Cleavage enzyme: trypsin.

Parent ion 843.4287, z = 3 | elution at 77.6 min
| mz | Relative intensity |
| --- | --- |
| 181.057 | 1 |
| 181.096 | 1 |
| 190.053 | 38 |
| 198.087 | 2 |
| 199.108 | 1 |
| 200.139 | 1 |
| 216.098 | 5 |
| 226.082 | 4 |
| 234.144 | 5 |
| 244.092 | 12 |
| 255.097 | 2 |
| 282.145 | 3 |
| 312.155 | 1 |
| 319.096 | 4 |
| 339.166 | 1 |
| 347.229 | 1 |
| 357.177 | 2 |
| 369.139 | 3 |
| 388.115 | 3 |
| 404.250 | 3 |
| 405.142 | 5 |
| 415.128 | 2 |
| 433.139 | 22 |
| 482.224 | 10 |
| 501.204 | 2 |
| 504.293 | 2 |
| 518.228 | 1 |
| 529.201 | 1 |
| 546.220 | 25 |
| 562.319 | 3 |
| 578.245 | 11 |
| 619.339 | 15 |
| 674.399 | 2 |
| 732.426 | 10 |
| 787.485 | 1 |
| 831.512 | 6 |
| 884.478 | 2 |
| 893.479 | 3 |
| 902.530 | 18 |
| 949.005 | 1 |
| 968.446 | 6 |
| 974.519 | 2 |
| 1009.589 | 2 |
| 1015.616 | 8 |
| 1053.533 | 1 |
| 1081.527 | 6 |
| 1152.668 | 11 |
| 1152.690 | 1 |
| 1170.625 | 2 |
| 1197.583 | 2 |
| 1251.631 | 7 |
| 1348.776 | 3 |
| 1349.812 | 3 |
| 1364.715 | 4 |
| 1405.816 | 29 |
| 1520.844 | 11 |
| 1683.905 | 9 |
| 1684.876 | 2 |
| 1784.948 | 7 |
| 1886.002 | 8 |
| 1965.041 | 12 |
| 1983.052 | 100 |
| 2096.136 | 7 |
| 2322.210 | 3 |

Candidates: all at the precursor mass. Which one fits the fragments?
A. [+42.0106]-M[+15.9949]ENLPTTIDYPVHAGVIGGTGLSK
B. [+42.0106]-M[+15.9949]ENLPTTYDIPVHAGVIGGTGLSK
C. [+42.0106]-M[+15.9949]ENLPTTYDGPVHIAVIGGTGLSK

Pick C, [+42.0106]-M[+15.9949]ENLPTTYDGPVHIAVIGGTGLSK. How many b and y ions does each candidate match? 15 for A, 17 for B and 20 for C.

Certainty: 0.99
Fragment annotation:
ion	m/z
internal-PT-H2O	181.096
b1	190.053
internal-GGT-H2O	198.087
internal-PT	199.108
internal-GGT	216.098
internal-EN-H2O	226.082
y2	234.144
internal-EN	244.092
b2-CH4SO	255.097
b2	319.096
internal-ENL-H2O	339.166
y3	347.229
internal-ENL	357.177
b3-CH4SO	369.139
y4	404.250
a3	405.142
b3-H2O	415.128
b3	433.139
b4-CH4SO	482.224
a4	518.228
b4-NH3	529.201
b4	546.220
y6	562.319
internal-PTTYD	578.245
y7	619.339
y8	732.426
y10	902.530
y11	1015.616
y12	1152.668
y15	1405.816
y16	1520.844
y17	1683.905
y18	1784.948
y19	1886.002
y20-H2O	1965.041
y20	1983.052
y21	2096.136
y23-NH3	2322.210